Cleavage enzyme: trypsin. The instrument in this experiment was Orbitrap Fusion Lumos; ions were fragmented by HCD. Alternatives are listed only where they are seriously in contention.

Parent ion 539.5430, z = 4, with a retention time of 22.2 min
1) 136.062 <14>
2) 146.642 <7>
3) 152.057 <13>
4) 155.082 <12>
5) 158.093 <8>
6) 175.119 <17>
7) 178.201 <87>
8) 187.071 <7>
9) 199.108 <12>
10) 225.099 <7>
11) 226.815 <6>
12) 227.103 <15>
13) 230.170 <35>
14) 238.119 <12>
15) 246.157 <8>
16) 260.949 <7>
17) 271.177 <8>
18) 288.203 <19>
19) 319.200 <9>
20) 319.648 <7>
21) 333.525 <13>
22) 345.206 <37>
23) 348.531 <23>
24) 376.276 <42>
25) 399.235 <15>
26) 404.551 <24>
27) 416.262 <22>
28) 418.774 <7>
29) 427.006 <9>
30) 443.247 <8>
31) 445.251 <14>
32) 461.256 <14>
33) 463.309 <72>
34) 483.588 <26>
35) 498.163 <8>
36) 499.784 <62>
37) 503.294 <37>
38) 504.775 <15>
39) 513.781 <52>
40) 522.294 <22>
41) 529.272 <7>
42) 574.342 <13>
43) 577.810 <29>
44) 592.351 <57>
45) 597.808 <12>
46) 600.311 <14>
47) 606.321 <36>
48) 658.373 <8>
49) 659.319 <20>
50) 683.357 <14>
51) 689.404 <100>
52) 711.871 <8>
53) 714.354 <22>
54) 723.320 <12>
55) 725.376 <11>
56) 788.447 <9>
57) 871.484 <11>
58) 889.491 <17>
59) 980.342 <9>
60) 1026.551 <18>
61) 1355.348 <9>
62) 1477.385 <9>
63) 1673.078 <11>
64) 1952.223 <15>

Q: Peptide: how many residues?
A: Residue count: 16.

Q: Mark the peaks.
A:
- 376.276: y(1) +K[+229.1629]
- 463.309: y(2) +S
- 592.351: y(3) +E
- 689.404: y(4) +P
- 345.206: y(4)^2
- 788.447: b(5)
- 889.491: b(6) +T
- 445.251: b(6)^2
- 1026.551: b(7) +H
- 513.781: b(7)^2
- 577.810: b(8)^2 +Q
- 606.321: b(9)^2 +G
- 404.551: b(9)^3
- 683.357: b(11)^2 +PG
- 574.342: y(3)-H2O
- 871.484: b(6)-H2O
- 504.775: b(7)-H2O^2
- 597.808: b(9)-NH3^2
- 155.082: int(GP)
- 199.108: int(TP)
- 227.103: int(PE)
- 230.170: tag ion

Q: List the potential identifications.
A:
* [+229.1629]-RVSSETHQGPGTPESK[+229.1629], 99%

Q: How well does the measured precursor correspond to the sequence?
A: Compared with the calculated m/z (539.5431), the error amounts to -0.3 ppm.

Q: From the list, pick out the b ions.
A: b5, b6, b7, b8, b9 and b11.

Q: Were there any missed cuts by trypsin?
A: Count: 1. Location: after R1.

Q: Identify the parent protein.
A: Nuclear mitotic apparatus protein 1 (Numa1, E9Q7G0), residues 1971 to 1986.